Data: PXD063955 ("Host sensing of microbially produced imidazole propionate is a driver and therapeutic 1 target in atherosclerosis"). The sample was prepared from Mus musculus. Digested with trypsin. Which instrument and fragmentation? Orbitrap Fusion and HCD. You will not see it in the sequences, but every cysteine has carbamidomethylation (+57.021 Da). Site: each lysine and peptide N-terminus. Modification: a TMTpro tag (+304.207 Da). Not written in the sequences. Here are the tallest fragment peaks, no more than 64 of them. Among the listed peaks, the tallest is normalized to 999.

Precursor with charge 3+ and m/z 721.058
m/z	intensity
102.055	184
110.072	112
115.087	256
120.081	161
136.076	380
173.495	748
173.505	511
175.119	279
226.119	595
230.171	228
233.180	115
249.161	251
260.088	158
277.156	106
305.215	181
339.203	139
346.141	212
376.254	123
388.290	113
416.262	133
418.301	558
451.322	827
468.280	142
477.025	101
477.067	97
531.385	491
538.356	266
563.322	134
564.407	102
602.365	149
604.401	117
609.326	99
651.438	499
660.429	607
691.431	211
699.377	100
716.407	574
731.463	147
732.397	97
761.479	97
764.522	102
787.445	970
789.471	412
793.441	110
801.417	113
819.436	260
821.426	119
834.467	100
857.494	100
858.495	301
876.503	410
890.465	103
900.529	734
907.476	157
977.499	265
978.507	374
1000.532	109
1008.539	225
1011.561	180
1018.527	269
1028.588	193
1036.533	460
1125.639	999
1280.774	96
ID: LIEESCPQLANSVQIR
Estimated confidence: confident
Lower-ranked matches: none in contention
Explained intensity: 53%; Bonds covered: 13 of 15; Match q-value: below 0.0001; Organism: Mus musculus; Measured neutral mass: 2160.152 Da; Order not shown by the fragments: S12-V13, Q14-I15
Annotation: E immonium at 102.06, y1 at 175.12, int. PQ at 226.12, whole tag at 305.22, int. PQL at 339.20, y3 at 416.26, b1 at 418.30, b2 at 531.39, y10++ at 563.32, y5 at 602.37, b3 at 660.43, y6-NH3 at 699.38, y6 at 716.41, a4 at 761.48, y7 at 787.45, b4 at 789.47, b5-H2O at 858.50, b5 at 876.50, y8 at 900.53, a6 at 1008.54, y9-NH3 at 1011.56, b6-H2O at 1018.53, y9 at 1028.59, b6 at 1036.53, y10 at 1125.64